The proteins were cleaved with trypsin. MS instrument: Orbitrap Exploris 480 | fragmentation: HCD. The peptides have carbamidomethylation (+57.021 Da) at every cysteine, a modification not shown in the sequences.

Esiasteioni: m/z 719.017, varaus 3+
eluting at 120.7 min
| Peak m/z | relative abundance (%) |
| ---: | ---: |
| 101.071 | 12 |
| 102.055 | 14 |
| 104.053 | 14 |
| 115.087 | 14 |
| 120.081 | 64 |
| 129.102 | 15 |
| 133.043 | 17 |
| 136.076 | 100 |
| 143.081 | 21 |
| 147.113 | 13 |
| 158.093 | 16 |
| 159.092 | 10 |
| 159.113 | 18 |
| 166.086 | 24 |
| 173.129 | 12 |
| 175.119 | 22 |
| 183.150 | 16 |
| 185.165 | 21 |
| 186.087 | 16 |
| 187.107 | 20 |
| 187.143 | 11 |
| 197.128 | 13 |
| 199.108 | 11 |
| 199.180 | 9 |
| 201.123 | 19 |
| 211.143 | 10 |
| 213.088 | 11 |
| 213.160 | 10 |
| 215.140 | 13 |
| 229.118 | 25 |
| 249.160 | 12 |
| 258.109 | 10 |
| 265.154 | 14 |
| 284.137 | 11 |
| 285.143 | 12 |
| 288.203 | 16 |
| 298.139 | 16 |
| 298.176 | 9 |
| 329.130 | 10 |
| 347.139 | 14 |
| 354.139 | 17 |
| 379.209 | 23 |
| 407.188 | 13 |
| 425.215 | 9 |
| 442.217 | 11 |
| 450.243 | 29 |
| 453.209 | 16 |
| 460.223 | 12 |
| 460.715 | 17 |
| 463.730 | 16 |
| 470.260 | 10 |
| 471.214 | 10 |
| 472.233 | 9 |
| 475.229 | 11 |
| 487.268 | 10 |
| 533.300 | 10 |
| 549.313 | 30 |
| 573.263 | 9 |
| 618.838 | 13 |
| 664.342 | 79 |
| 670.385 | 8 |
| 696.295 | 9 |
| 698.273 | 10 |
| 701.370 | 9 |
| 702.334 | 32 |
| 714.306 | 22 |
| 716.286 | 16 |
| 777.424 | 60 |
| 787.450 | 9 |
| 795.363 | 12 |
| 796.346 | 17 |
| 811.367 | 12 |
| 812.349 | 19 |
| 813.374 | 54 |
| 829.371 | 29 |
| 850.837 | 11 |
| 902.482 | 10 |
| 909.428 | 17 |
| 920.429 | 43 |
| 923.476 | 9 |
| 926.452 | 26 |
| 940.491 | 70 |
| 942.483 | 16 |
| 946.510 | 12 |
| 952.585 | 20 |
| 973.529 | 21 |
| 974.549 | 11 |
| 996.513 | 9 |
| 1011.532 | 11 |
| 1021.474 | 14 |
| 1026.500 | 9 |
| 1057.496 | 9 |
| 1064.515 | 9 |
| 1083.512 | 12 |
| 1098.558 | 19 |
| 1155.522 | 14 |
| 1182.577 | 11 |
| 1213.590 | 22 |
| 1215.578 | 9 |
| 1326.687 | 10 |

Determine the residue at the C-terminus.
That is arginine (R).

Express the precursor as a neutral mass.
2154.029 Da, i.e. (m/z − 1.00728) × 3.

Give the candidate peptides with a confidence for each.
- NATDQDAILDSAYLDVAGFR (99%)

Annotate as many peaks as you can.
175.119 y1
379.209 y3
450.243 y4
549.313 y5
664.342 y6
777.424 y7
940.491 y8
1011.532 y9
1098.558 y10
1213.590 y11
1326.687 y12
186.087 b2
716.286 b7
829.371 b8
926.452 y17-NH3²⁺
698.273 b7-H2O
811.367 b8-H2O
812.349 b8-NH3
158.093 a2
101.071 immonium Q
120.081 immonium F
136.076 immonium Y

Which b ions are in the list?
b2, b7 and b8.